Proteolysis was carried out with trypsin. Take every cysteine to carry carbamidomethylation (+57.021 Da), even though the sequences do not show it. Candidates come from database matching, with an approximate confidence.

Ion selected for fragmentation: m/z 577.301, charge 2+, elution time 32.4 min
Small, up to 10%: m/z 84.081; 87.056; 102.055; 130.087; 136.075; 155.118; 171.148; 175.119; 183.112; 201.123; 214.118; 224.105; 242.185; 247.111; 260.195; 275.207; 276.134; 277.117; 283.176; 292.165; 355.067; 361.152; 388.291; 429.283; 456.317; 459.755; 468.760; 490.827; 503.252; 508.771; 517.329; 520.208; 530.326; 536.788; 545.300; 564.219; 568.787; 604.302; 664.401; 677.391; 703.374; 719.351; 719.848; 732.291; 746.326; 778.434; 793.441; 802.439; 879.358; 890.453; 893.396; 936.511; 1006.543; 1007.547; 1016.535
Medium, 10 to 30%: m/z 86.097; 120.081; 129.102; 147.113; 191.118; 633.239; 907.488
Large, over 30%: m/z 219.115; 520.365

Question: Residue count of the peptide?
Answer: Residue count: 9.

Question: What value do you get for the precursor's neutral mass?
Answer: 1152.587 Da, calculated as (m/z − 1.00728) × 2.

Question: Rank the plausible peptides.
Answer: M(ox)VNEFEIKK - 0.99

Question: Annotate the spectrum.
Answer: 147.11: y1, 275.21: y2, 388.29: y3, 517.33: y4, 664.40: y5, 793.44: y6, 907.49: y7, 1006.54: y8, 247.11: b2, 361.15: b3, 129.10: y1-H2O, 130.09: y1-NH3, 890.45: y7-NH3, 183.11: b2-CH4SO, 219.12: a2, 545.30: parent-CH4SO++, 568.79: parent-NH3++, 84.08: Imm-K-NH3, 86.10: Imm-L/I, 87.06: Imm-N, 102.06: Imm-E, 120.08: Imm-F

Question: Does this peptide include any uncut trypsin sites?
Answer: Missed sites: 1, after K8.

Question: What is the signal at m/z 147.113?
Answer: The peak at m/z 147.113 is the ion y1, which here means the last residue (K), charge 1+.